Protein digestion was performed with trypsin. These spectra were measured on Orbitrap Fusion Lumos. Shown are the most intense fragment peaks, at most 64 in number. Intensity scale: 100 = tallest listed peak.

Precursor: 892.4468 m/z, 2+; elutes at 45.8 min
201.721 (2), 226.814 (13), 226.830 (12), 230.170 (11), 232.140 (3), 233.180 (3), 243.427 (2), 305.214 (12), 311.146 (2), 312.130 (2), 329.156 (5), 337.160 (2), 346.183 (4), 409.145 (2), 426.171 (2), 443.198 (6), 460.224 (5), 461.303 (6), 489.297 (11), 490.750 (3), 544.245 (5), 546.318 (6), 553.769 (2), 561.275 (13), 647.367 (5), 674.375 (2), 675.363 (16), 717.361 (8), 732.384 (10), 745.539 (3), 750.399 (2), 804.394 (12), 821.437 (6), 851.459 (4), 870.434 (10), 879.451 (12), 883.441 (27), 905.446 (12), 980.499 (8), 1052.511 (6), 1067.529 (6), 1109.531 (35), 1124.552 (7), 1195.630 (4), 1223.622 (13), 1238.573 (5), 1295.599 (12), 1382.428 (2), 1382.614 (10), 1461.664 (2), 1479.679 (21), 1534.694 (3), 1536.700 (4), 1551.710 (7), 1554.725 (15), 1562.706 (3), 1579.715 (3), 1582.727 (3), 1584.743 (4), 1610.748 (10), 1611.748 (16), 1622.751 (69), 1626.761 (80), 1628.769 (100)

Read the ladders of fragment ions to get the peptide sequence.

The precursor's neutral mass is 1782.879 Da, given m/z 892.4468 and charge 2+.

y series, read from the C-terminus, starting from water plus a proton (19.018):
y2 232.140: +213.122 = tentatively G + R, or N + V, order unknown
y3 346.183: +114.043 = N
y4 460.224: +114.041 = N
y5 561.275: +101.051 = T
y(n) 717.361: +156.086 = tentatively R, or G + V, order unknown
y(n) 804.394: +87.033 = S
y(n) 905.446: +101.052 = T
y(n) 1052.511: +147.065 = F
y(n) 1109.531: +57.020 = G
y(n) 1238.573: +129.042 = E
y(n) 1295.599: +57.026 = G
MH+ exceeds the last y ion by 488.29, corresponding to tentatively P + S, after taking off the terminal +304.21, order unknown

Beginning at a proton (1.007), read the b ions from the N-terminus:
b2 489.297: +488.290 = tentatively P + S, after taking off the terminal +304.21, order unknown
b3 546.318: +57.021 = G
b4 675.363: +129.045 = E
b5 732.384: +57.021 = G
b6 879.451: +147.067 = F
b7 980.499: +101.048 = T
b8 1067.529: +87.030 = S
b9 1124.552: +57.023 = G
b10 1223.622: +99.070 = V

Sequence with mass gaps: [488.290]GEGFTSGVTNN[213.122].

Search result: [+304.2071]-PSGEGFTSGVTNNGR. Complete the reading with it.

[+304.2071]-PS weighs 488.292, for the gap of 488.290.
GR weighs 213.123, for the gap of 213.122.
Whole peptide: calculated 1782.882 Da, measured 1782.879.

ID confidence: 0.99
Marked peaks: y11 = 1109.531, parent-H2O²⁺ = 883.441, b4 = 675.363, b10 = 1223.622, y5 = 561.275, y9 = 905.446, whole tag = 305.214, y8 = 804.394, b6 = 879.451, y13 = 1295.599, b2 = 489.297, b5 = 732.384, b7 = 980.499, y7 = 717.361, b9 = 1124.552, b3 = 546.318, y4-NH3 = 443.198, a2 = 461.303, y10 = 1052.511, b8 = 1067.529, a4 = 647.367, y3-NH3 = 329.156, y5-NH3 = 544.245, y12 = 1238.573, y4 = 460.224, a6 = 851.459, y3 = 346.183, a10 = 1195.630, y2 = 232.140